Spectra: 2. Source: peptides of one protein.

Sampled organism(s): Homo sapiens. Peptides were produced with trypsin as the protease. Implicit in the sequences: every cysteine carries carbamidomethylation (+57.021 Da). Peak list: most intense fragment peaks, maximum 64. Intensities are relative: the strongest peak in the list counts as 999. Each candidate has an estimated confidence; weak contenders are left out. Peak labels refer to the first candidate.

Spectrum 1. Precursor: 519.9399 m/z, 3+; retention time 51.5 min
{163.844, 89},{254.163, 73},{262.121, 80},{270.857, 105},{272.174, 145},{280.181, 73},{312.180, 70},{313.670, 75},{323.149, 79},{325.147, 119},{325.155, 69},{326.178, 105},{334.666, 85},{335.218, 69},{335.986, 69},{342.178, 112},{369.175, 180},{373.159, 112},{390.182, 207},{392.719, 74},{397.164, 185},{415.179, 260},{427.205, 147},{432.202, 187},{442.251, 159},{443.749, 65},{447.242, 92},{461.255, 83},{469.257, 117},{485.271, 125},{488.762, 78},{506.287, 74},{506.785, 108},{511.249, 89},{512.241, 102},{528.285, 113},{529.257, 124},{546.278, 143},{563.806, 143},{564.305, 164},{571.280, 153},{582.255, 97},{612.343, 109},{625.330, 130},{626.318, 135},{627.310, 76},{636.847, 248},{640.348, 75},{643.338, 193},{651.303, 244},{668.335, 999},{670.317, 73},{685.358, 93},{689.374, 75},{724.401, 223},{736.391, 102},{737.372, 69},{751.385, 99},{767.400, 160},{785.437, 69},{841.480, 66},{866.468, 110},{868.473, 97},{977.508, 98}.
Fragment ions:
- y2, 272.174
- y3, 432.202
- y5, 685.358
- y6++, 392.719
- y7++, 442.251
- y8++, 506.287
- y10++, 636.847
- b10++, 563.806
- y2-H2O, 254.163
- y3-NH3, 415.179
- y4-NH3, 571.280
- y5-NH3, 668.335
- y5-NH3++, 334.666
- y6-NH3, 767.400
- y7-NH3, 866.468
- internal NQV, 342.178
- internal FNQ, 390.182
- internal PRCP, 511.249
- b10++ 13C, 564.305
Potential peptides:
1) GDIFNQVVPRCPR, probability 99%

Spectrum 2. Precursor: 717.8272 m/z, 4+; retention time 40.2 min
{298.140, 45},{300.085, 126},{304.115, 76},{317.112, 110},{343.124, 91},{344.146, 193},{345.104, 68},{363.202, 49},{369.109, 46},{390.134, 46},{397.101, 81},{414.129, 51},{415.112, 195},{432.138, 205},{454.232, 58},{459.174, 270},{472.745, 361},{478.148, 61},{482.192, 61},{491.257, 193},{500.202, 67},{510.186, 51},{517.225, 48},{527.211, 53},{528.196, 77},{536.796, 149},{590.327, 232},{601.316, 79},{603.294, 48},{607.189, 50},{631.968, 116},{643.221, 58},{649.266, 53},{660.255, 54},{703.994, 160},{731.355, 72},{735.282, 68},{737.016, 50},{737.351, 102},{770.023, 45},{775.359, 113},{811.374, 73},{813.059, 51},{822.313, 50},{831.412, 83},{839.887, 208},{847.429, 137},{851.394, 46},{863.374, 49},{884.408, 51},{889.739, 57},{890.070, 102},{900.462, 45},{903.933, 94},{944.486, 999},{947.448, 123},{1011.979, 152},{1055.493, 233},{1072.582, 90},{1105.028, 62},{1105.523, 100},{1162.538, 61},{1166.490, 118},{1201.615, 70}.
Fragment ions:
- y3, 363.202
- y4, 491.257
- y5, 590.327
- y7, 847.429
- y8, 944.486
- y8++, 472.745
- y9, 1072.582
- y9++, 536.796
- y10, 1201.615
- y10++, 601.316
- y12++, 731.355
- y13++, 811.374
- y14++, 839.887
- y15++, 903.933
- y16++, 947.448
- y16+++, 631.968
- y17++, 1011.979
- y18++, 1055.493
- y18+++, 703.994
- y19++, 1105.028
- y19+++, 737.016
- y20++, 1162.538
- y20+++, 775.359
- y21+++, 813.059
- y22+++, 851.394
- y23+++, 889.739
- b3, 317.112
- b4, 432.138
- b6, 660.255
- b3-NH3, 300.085
- b4-H2O, 414.129
- b4-NH3, 415.112
- b5-H2O, 527.211
- b5-NH3, 528.196
- b6-NH3, 643.221
- internal SES, 304.115
- internal DDL, 344.146
- internal NDD, 345.104
- internal MEE, 390.134
- internal PQEV, 454.232
- internal DDLD, 459.174
- internal GCME, 478.148
- y19+++ 13C, 737.351
- y23+++ 13C, 890.070
- y19++ 13C, 1105.523
Potential peptides:
1) SNDDLDVSESKGCMEEKPQEVQTSR, probability 99%

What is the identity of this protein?
NAD-dependent protein deacetylase sirtuin-1 (SIRT1, Q96EB6).

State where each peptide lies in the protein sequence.
GDIFNQVVPRCPR (385-397), SNDDLDVSESKGCMEEKPQEVQTSR (562-586).

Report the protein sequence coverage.
38 of 747 amino acid residues (5%).